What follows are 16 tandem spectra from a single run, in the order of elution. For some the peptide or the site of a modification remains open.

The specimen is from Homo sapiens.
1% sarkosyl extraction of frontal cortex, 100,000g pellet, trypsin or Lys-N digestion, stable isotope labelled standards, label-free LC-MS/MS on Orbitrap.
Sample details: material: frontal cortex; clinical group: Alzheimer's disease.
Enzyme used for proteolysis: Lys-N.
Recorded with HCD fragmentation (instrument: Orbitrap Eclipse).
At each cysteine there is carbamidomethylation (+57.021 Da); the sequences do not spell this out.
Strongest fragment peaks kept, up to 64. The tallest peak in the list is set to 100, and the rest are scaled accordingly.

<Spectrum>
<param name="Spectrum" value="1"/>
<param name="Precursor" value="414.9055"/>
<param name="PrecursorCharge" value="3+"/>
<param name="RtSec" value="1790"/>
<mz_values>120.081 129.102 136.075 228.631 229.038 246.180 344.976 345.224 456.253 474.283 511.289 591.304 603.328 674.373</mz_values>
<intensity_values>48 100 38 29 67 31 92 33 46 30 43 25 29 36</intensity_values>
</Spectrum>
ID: KAQQLAEVEVK, almost certain
Monoisotopic mass: 1241.6980 Da
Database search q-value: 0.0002
Measured neutral mass: 1241.695 Da
Residues whose order the peaks leave open: K1-Q4, V8-E9, V10-K11
Peak annotations: y1-H2O = 129.102, b4++ = 228.631, y2 = 246.180, b4 = 456.253, y4 = 474.283, y5 = 603.328, y6 = 674.373

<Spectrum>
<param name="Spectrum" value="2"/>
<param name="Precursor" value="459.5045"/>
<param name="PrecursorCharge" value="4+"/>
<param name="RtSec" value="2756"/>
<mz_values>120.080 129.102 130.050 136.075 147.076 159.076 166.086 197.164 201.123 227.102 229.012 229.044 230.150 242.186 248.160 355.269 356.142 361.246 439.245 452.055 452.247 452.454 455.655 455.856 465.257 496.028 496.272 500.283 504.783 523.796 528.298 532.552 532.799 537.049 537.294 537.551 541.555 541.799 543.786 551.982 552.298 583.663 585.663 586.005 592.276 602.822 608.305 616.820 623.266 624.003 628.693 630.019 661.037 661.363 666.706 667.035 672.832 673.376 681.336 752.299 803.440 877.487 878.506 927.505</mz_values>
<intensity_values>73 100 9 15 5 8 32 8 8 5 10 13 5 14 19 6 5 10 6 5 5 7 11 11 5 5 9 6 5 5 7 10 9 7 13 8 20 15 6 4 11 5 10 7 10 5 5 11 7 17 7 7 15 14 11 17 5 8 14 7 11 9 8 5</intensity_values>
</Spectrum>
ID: KLIQEQHPEEELIKT, highly likely
Monoisotopic mass: 1833.9836 Da
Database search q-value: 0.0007
Measured neutral mass: 1833.989 Da
Residues whose order the peaks leave open: K1-L2, Q4-H7, P8-E9, K14-T15
Peak annotations: y2-H2O = 230.150, b2 = 242.186, y2 = 248.160, b3 = 355.269, y3 = 361.246, b7++ = 439.245, b9-NH3++ = 543.786, b9++ = 552.298, b10-NH3++ = 608.305, b10++ = 616.820, b11-NH3++ = 672.832, b11++ = 681.336, b7 = 877.487

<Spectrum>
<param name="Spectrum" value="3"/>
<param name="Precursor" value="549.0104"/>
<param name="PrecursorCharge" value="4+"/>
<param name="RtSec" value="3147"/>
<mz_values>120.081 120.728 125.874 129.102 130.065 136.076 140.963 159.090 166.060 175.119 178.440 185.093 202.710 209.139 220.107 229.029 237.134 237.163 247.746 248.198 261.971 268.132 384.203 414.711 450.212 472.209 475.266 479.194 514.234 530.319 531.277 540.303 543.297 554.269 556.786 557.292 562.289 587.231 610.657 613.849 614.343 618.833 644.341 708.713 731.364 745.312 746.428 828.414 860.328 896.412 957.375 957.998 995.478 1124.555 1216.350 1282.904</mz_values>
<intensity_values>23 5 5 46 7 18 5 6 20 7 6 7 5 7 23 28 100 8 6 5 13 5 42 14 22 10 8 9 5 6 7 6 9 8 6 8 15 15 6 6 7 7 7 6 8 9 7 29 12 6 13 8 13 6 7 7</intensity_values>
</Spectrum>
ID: KVFRQYWDIPDGTDCHR, highly likely
Monoisotopic mass: 2192.0222 Da
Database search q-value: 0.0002
Measured neutral mass: 2192.012 Da
Residues whose order the peaks leave open: K1-D8, G12-T13, C15-H16
Peak annotations: immonium F = 120.081, immonium Y = 136.076, immonium W = 159.090, y1 = 175.119, y3 = 472.209, y8++ = 479.194, b8++ = 562.289, y4 = 587.231, b9++ = 618.833, y6 = 745.312, y7 = 860.328, y8 = 957.375

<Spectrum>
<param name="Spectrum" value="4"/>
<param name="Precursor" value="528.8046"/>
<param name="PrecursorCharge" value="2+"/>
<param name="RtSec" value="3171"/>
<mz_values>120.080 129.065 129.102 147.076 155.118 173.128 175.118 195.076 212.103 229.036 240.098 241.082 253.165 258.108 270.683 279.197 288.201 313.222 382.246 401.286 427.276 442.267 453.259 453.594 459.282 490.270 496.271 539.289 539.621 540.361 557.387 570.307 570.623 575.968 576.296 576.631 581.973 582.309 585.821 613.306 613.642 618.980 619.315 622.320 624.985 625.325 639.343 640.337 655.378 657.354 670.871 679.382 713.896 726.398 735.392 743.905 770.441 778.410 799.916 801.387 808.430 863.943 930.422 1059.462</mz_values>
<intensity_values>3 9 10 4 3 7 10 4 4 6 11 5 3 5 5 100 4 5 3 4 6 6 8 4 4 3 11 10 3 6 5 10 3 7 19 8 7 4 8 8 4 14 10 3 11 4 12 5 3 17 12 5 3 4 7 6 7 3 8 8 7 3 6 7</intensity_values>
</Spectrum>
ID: KALSHLSTTV, about even
Measured neutral mass: 1055.595 Da
Peak annotations: b3 = 313.222, b4-H2O = 382.246, y6-H2O = 639.343, y6 = 657.354

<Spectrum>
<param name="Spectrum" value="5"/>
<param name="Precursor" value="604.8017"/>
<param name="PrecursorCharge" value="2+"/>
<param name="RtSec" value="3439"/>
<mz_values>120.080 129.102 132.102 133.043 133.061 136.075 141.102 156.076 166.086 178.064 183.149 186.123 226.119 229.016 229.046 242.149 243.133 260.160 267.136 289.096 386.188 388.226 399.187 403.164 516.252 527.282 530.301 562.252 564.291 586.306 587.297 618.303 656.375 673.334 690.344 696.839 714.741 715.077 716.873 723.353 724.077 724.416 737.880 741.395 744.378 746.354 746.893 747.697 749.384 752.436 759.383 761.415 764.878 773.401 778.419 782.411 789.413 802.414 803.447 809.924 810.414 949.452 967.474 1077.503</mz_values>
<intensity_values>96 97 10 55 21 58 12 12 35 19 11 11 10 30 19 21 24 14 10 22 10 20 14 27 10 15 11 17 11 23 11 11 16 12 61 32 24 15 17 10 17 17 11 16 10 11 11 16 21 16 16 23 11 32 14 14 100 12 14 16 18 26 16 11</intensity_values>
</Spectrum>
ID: KPSVDYVCQL, almost certain
Monoisotopic mass: 1207.5907 Da
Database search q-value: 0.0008
Measured neutral mass: 1207.589 Da
Residues whose order the peaks leave open: K1-D5
Peak annotations: y1 = 132.102, immonium C(cam) = 133.043, immonium Y = 136.075, y2-H2O = 242.149, y2-NH3 = 243.133, y2 = 260.160, int PSVD = 399.187, y3-NH3 = 403.164, b5 = 527.282, int PSVDY = 562.252, b6 = 690.344, a7 = 761.415, b7 = 789.413, b8 = 949.452, b9 = 1077.503

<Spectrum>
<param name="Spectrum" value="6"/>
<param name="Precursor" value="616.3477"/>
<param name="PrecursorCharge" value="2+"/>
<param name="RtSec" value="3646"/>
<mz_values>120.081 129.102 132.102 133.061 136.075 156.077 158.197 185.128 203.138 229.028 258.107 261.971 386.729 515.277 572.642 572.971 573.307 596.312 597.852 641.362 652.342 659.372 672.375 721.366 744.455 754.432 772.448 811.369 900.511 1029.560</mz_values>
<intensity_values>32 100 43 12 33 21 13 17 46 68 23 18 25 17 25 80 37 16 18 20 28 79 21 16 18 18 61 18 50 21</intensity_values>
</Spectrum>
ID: KISGTTALQEAL, highly likely
Monoisotopic mass: 1230.6820 Da
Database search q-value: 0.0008
Measured neutral mass: 1230.681 Da
Residues whose order the peaks leave open: K1-A7
Peak annotations: y1 = 132.102, y2-H2O = 185.128, y2 = 203.138, b8++ = 386.729, b10++ = 515.277, b7-H2O = 641.362, b7 = 659.372, a8 = 744.455, b8-H2O = 754.432, b8 = 772.448, b9 = 900.511, b10 = 1029.560

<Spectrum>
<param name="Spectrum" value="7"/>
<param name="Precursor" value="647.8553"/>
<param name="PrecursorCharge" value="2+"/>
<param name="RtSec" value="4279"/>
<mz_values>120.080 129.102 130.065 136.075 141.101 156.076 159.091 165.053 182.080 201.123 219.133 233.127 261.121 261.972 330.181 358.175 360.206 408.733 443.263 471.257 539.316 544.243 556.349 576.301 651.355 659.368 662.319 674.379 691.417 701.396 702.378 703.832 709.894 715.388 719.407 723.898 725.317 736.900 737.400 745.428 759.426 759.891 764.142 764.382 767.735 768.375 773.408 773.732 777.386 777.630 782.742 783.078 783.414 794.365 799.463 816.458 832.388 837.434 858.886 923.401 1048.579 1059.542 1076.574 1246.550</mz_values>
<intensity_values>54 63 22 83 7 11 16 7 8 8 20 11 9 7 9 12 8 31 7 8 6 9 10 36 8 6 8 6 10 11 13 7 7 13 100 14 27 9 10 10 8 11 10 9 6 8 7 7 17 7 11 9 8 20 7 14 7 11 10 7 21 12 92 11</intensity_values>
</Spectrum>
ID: KITVNYPPYIS, highly likely
Monoisotopic mass: 1293.6969 Da
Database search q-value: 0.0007
Measured neutral mass: 1293.696 Da
Residues whose order the peaks leave open: K1-N5, P8-Y9, I10-S11
Peak annotations: immonium Y = 136.075, y2-H2O = 201.123, y2 = 219.133, int YP-CO = 233.127, int YP = 261.121, int YPP = 358.175, b6++ = 360.206, b7++ = 408.733, int PPYI = 471.257, b5-NH3 = 539.316, b5 = 556.349, y5 = 576.301, b6-H2O = 701.396, b6-NH3 = 702.378, b6 = 719.407, b7 = 816.458, a9 = 1048.579, b9-NH3 = 1059.542, b9 = 1076.574

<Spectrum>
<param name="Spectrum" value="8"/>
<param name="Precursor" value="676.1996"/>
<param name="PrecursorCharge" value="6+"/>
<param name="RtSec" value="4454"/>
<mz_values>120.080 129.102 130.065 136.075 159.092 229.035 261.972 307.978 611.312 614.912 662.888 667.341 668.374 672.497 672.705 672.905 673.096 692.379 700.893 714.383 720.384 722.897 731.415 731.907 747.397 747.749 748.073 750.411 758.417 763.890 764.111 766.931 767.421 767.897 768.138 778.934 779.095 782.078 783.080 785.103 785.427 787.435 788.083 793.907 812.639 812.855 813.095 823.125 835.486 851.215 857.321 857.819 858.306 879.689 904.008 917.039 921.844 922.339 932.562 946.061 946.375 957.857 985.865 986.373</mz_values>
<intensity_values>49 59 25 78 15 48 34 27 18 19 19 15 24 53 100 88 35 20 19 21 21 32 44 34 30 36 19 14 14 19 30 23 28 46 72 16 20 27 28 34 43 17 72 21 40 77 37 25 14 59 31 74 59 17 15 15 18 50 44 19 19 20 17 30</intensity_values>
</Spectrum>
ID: KLIQHAQIPPEDSEIITNM(ox)AHLGVPIVTDSTLRRRS, about even
Measured neutral mass: 4051.154 Da
Peak annotations: y12-NH3++ = 692.379, y12++ = 700.893, b13-H2O++ = 720.384, y20+++ = 747.397, y14++ = 778.934, y21+++ = 785.103, b14++ = 793.907, y15++ = 835.486, y16++ = 904.008, b8 = 932.562

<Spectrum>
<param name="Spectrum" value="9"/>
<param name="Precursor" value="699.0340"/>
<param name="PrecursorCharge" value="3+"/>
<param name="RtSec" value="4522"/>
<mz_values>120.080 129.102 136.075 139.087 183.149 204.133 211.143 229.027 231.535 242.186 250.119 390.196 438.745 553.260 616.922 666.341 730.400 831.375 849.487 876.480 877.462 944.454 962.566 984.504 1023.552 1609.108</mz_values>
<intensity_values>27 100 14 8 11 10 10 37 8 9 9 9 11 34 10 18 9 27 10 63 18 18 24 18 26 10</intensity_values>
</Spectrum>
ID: KTIEDEDLKFPLIYGEGK, highly likely
Monoisotopic mass: 2094.0885 Da
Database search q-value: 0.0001
Measured neutral mass: 2094.080 Da
Residues whose order the peaks leave open: K1-D7, P11-L12, G15-E16, G17-K18
Peak annotations: immonium F = 120.080, y1-H2O = 129.102, immonium Y = 136.075, int PL-CO = 183.149, y2 = 204.133, int PL = 211.143, int LK = 242.186, y4 = 390.196, y8++ = 438.745, y5 = 553.260, y6 = 666.341, b7 = 831.375, y8 = 876.480, b8 = 944.454, y9 = 1023.552

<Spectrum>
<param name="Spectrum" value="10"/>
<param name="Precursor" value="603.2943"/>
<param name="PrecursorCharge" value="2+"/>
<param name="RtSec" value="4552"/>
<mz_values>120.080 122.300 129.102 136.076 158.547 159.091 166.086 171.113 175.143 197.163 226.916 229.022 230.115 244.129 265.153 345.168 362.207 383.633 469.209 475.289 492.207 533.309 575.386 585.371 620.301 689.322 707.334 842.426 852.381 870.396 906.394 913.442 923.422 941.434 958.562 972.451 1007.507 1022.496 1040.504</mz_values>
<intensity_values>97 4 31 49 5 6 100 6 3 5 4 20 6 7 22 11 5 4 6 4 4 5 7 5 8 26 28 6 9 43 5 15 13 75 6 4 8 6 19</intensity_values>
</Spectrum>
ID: KDTQFSYAVF, almost certain
Monoisotopic mass: 1204.5764 Da
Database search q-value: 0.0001
Measured neutral mass: 1204.574 Da
Residues whose order the peaks leave open: K1-D2, T3-F5
Peak annotations: immonium F = 120.080, immonium Y = 136.076, y1 = 166.086, int AV = 171.113, int TQ = 230.115, b2 = 244.129, y2 = 265.153, b6-H2O++ = 345.168, int FSYA = 469.209, int DTQF = 492.207, b5 = 620.301, b6-H2O = 689.322, b6 = 707.334, b7-H2O = 852.381, b7 = 870.396, a8 = 913.442, b8-H2O = 923.422, b8 = 941.434, b9-H2O = 1022.496, b9 = 1040.504

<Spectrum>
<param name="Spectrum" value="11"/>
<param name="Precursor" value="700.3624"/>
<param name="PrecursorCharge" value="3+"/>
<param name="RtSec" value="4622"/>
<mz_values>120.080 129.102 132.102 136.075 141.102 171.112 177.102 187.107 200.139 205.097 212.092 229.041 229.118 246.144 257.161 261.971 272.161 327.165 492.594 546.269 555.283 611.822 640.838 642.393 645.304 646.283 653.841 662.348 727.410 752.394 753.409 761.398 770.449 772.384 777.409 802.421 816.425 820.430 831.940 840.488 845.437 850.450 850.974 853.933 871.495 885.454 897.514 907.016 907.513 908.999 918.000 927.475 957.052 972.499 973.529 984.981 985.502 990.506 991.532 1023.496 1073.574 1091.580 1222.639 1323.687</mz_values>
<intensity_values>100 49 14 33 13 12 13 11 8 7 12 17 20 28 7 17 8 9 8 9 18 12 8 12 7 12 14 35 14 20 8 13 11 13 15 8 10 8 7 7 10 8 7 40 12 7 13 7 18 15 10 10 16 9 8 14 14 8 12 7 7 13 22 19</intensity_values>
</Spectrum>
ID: KQLASEDISHITPTQGFNI, almost certain
Monoisotopic mass: 2098.0695 Da
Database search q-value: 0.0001
Measured neutral mass: 2098.065 Da
Residues whose order the peaks leave open: K1-Q2, L3-D7, I8-S9, P13-T14, Q15-G16
Peak annotations: b2-H2O++ = 120.080, y1 = 132.102, int GF-CO = 177.102, int GF = 205.097, y2-NH3 = 229.118, y2 = 246.144, b2 = 257.161, int PTQ = 327.165, b10-H2O++ = 546.269, b10++ = 555.283, b11++ = 611.822, b12-NH3++ = 653.841, b12++ = 662.348, b14-H2O++ = 752.394, b14++ = 761.398, b7 = 772.384, b15-H2O++ = 816.425, b16++ = 853.933, b17++ = 927.475, b9 = 972.499, b11 = 1222.639, b12 = 1323.687
Looks chimeric with: KVNNASLIGLGYTQTLRPGV (3+, m/z 701.06): y3 = 272.161, y6 = 642.393, b7 = 727.410, y7 = 770.449, b8 = 840.488, y8 = 871.495, b9 = 897.514, y10 = 1091.580

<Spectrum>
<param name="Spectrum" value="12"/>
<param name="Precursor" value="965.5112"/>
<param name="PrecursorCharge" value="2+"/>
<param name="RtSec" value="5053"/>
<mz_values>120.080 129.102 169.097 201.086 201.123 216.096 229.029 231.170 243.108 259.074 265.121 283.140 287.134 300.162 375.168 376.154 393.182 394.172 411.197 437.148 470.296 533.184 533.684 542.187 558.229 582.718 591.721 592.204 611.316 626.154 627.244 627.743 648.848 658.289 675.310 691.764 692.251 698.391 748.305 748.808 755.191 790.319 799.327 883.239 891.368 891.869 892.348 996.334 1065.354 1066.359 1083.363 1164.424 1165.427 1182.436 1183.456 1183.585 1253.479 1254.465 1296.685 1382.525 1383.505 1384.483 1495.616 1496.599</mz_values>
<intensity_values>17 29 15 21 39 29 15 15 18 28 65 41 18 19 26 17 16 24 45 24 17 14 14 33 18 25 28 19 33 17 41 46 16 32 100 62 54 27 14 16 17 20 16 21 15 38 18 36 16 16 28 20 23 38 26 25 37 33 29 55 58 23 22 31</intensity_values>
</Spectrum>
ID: KVLEPMPSTAEISTSGAVL, highly likely
Monoisotopic mass: 1929.0129 Da
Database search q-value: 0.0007
Measured neutral mass: 1929.008 Da
Residues whose order the peaks leave open: K1-E4, P5-M6, P7-E11, S13-A17, V18-L19
Peak annotations: y2 = 231.170, b4 = 470.296, b12++ = 648.848, b6 = 698.391, b11 = 1183.585, b12 = 1296.685

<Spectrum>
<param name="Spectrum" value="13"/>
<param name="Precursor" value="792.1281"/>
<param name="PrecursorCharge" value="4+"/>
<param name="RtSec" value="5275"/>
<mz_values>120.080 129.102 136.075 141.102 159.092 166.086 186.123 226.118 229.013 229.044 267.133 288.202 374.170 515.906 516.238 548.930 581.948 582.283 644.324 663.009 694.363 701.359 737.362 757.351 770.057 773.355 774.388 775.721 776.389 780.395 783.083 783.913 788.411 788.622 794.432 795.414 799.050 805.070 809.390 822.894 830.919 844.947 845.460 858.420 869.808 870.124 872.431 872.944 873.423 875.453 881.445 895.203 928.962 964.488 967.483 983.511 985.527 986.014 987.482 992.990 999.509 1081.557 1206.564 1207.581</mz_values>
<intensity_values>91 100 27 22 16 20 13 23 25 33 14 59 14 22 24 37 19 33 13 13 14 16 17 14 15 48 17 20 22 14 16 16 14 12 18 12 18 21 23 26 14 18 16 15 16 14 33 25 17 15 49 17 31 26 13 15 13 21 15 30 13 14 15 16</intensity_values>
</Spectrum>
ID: KAEPDESNARYFHVVIAGPQDSPFEGGTF, highly likely
Monoisotopic mass: 3164.4839 Da
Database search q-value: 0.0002
Measured neutral mass: 3164.483 Da
Residues whose order the peaks leave open: K1-S7, N8-H13, P19-Q20, P23-G27
Peak annotations: immonium F = 120.080, immonium Y = 136.075, y1 = 166.086, int AGP = 226.118, y2 = 267.133, int PFE = 374.170, b13+++ = 515.906, b13+++ isotope = 516.238, b14+++ = 548.930, b15+++ = 581.948, b15+++ isotope = 582.283, b20+++ = 737.362, b7 = 757.351, b13++ = 773.355, b21+++ = 775.721, b14++ = 822.894, b15++ = 872.431, b16++ = 928.962, b17++ = 964.488, b18++ = 992.990, b22++ = 1206.564

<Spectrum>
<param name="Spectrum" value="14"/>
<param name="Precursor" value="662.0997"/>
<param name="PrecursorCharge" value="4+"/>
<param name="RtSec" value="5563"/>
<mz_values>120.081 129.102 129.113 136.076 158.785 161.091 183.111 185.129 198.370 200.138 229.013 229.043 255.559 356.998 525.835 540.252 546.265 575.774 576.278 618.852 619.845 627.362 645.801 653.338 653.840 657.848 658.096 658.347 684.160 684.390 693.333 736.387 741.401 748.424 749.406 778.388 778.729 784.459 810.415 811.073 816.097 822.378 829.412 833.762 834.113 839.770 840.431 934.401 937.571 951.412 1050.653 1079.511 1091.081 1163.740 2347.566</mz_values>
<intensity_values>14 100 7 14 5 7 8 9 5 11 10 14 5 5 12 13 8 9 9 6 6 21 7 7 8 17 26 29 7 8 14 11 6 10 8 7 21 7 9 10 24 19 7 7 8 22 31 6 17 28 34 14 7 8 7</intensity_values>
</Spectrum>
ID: KALSLARALEEALEAKEEFERQN, highly likely
Monoisotopic mass: 2644.3820 Da
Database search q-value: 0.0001
Measured neutral mass: 2644.370 Da
Residues whose order the peaks leave open: S4-A12, L13-E14, E20-N23
Peak annotations: immonium F = 120.081, immonium R = 129.113, b2-NH3 = 183.111, b2 = 200.138, y8++ = 540.252, y4 = 546.265, y9++ = 575.774, y9++ isotope = 576.278, b12-NH3++ = 618.852, b12++ = 627.362, p-NH3++++ = 657.848, p-NH3++++ isotope = 658.096, p-NH3++++ 2nd isotope = 658.347, y5 = 693.333, b14++ = 748.424, y20+++ = 778.388, y21+++ = 816.097, y6 = 822.378, y22+++ = 839.770, y7-NH3 = 934.401, y7 = 951.412, y8 = 1079.511

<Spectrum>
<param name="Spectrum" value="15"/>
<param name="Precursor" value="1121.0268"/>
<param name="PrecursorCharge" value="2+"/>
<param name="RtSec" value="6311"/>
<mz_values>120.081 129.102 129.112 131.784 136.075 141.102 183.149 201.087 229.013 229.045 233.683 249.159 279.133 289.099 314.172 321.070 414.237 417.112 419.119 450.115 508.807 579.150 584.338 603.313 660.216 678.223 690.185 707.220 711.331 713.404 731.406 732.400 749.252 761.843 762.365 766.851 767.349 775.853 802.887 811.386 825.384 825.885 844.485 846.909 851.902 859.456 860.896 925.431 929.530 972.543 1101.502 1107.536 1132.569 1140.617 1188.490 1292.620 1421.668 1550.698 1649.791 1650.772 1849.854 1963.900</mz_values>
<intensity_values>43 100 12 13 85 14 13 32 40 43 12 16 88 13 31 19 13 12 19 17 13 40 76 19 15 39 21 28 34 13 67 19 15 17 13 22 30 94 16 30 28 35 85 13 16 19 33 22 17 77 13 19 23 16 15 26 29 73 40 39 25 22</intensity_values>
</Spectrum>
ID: KLGDGLFLQCCEEVAELYP, almost certain
Monoisotopic mass: 2240.0493 Da
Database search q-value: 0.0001
Measured neutral mass: 2240.039 Da
Residues whose order the peaks leave open: K1-D4, G5-L6, Y18-P19
Peak annotations: immonium F = 120.081, immonium Y = 136.075, int AE = 201.087, y2 = 279.133, int AEL = 314.172, int CC = 321.070, b4 = 414.237, int CEE = 419.119, int CCEE = 579.150, b6 = 584.338, b12++ = 711.331, b7-H2O = 713.404, b7 = 731.406, b13-H2O++ = 766.851, b13-NH3++ = 767.349, b13++ = 775.853, b14++ = 825.384, b14++ isotope = 825.885, b8 = 844.485, b15-H2O++ = 851.902, b15++ = 860.896, b16++ = 925.431, b9 = 972.543, b10 = 1132.569, b11 = 1292.620, b12 = 1421.668, b13 = 1550.698, b14 = 1649.791, b16 = 1849.854

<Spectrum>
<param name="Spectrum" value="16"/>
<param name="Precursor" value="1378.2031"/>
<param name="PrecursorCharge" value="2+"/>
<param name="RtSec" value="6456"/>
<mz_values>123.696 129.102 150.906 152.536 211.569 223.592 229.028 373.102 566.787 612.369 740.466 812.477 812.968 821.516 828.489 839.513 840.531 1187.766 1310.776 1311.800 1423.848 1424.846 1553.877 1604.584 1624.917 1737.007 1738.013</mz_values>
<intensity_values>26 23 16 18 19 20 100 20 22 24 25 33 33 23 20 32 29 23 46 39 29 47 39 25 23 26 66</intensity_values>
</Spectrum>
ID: KQEIIKVTEQLIEAISNGDFESYT, highly likely
Monoisotopic mass: 2754.3964 Da
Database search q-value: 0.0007
Measured neutral mass: 2754.392 Da
Residues whose order the peaks leave open: K1-I5, V7-L11, E13-A14, S16-T24
Peak annotations: b5 = 612.369, b6 = 740.466, b14++ = 812.477, b7-H2O = 821.516, b11 = 1310.776, b12 = 1423.848, b12 isotope = 1424.846, b15 = 1737.007